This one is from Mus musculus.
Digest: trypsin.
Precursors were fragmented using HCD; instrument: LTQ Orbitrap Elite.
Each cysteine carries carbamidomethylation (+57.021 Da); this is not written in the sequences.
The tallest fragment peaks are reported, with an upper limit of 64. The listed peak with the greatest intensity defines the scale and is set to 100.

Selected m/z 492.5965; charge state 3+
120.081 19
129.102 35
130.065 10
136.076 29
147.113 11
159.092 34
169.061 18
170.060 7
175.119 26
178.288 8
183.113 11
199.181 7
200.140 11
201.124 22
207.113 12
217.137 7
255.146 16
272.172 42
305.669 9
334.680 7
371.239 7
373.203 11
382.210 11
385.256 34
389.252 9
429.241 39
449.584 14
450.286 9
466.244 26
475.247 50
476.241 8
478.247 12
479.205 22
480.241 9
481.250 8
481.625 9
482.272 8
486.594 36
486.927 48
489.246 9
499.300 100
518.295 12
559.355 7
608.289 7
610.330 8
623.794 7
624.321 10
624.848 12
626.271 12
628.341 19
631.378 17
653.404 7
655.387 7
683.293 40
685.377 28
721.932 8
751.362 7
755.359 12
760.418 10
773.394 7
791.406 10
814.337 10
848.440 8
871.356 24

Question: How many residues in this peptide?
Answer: Residues: 11.

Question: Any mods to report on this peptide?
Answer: No.

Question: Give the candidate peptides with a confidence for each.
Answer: EVRKDYWNLPR - secure

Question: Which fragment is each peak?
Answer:
136.076: imm Y
159.092: imm W
175.119: y1
201.124: a2
255.146: y2-NH3
272.172: y2
305.669: b5-H2O++
334.680: y5-NH3++
385.256: y3
449.584: y10+++
480.241: b7-H2O++
482.272: y4-NH3
486.594: precursor-H2O+++
486.927: precursor-NH3+++
489.246: b7++
499.300: y4
610.330: b5-H2O
628.341: b5
685.377: y5
773.394: b6-H2O
791.406: b6
848.440: y6